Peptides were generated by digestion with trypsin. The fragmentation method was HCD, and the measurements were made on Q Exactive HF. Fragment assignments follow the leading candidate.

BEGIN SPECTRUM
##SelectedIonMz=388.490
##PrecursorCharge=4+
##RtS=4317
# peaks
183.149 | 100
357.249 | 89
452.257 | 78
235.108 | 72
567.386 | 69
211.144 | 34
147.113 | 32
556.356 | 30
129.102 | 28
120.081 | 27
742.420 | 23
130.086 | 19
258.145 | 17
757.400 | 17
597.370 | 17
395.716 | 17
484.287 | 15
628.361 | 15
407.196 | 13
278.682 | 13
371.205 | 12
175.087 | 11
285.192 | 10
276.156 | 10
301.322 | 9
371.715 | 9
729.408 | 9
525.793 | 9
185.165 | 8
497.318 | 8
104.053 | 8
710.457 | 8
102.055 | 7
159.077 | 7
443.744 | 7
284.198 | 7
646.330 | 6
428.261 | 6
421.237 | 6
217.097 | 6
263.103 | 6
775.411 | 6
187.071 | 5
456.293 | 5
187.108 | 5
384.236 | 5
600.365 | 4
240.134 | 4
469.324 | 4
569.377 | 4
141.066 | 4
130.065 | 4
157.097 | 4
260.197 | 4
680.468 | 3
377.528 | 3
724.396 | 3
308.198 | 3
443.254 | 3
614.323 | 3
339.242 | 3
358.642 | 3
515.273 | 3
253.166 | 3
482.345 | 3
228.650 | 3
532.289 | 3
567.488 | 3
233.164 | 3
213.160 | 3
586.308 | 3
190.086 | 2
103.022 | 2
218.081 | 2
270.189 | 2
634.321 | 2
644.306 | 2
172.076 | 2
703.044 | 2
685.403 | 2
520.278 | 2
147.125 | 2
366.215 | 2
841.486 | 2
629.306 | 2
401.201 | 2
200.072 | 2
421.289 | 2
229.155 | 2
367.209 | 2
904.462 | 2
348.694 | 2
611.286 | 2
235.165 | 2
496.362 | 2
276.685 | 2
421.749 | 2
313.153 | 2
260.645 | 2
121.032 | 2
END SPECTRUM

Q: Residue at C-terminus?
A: K, that is, lysine.

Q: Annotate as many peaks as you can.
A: y1 +K = 147.113; y5 = 556.356; y5++ = 278.682; y6 +E = 685.403; y7 +G = 742.420; y7++ = 371.715; y8 +V = 841.486; b3 +DVR = 371.205; b4 +I = 484.287; b5 +L = 597.370; b6 +L = 710.457; y1-H2O = 129.102; y1-NH3 = 130.086; y3-H2O = 285.192; a2 = 187.108; a4 = 456.293; a5 = 569.377; parent-NH3++++ = 384.236; imm. E = 102.055

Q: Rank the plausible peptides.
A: DVRILLVGEPRVGK (high, 99%)
Further peaks fit a co-eluting peptide: DFIRNLMEK [z=3] - b2 = 263.103; y2 = 276.156; y3 = 407.196; y4 = 520.278; b4 = 532.289; y5 = 634.321; b5 = 646.330